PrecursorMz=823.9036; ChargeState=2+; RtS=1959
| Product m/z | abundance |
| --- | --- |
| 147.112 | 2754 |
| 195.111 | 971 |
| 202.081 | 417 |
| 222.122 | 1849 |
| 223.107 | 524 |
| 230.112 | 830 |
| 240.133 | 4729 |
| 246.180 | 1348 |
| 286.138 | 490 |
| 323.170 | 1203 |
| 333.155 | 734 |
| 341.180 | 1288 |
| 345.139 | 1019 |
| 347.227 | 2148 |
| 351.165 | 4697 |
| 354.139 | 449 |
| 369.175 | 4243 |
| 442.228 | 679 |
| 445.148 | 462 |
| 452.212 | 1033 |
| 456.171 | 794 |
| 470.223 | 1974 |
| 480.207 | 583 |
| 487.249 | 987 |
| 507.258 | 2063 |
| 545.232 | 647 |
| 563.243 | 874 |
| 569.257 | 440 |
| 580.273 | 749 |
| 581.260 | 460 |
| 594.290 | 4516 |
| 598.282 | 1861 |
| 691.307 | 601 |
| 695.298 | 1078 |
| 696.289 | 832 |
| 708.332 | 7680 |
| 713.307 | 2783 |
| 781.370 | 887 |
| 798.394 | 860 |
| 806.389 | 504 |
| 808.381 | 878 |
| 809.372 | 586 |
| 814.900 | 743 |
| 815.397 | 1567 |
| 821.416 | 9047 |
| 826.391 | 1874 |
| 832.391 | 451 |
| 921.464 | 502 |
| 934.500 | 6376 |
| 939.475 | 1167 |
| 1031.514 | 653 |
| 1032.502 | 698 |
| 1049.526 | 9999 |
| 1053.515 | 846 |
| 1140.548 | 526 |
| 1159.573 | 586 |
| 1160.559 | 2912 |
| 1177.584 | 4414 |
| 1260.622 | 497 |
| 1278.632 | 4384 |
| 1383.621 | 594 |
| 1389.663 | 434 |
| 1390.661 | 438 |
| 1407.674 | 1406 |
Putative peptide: [Gln->pyro-Glu]-QKETQDLLNSC[Carbamidomethyl]TVK
P(correct): 99%
Not ruled out: none
Formula: C68H115N19O26S; Theoretical neutral mass: 1645.7981 Da; Precursor mass error: -3.3 ppm; Intensity explained: 91%; Bond coverage: 12 of 13; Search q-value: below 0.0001; Protein: OmpA/MotB domain protein (Fjoh_2921, A5FFS2); Measured neutral mass: 1645.793 Da
Fragment assignments: 1049.526 y9 | 821.416 y7 | 708.332 y6 | 934.500 y8 | 240.133 b2 | 351.165 b3-H2O | 594.290 y5 | 1177.584 y10 | 1278.632 y11 | 369.175 b3 | 1160.559 y10-NH3 | 713.307 b6 | 147.112 y1 | 347.227 y3 | 507.258 y4 | 470.223 b4 | 826.391 b7 | 598.282 b5 | 222.122 b2-H2O | 815.397 precursor-NH3++ | 1407.674 y12 | 246.180 y2 | 341.180 a3 | 939.475 b8 | 695.298 b6-H2O | 452.212 b4-H2O | 345.139 internal-TQD | 487.249 internal-KETQ | 808.381 b7-H2O | 798.394 a7 | 1053.515 b9 | 230.112 internal-TQ | 580.273 b5-H2O | 814.900 precursor-H2O++ | 1032.502 y9-NH3 | 442.228 a4 | 1031.514 y9-H2O | 691.307 y6-NH3 | 1383.621 b12-H2O | 809.372 b7-NH3 | 1159.573 y10-H2O | 1140.548 b10 | 223.107 b2-NH3 | 921.464 b8-H2O | 1260.622 y11-H2O | 581.260 b5-NH3 | 1390.661 y12-H2O isotope | 1389.663 y12-H2O | 202.081 internal-NS

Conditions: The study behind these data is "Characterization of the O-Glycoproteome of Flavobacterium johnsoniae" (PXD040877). The analysed material came from Flavobacterium johnsoniae UW101. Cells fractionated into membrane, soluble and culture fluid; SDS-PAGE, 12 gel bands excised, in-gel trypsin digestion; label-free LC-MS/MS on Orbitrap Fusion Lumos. The sample: strain: UW101; extract: SDS-PAGE gel bands, trypsin digest. The proteins were cleaved with trypsin. Instrument of acquisition: Orbitrap Fusion Lumos.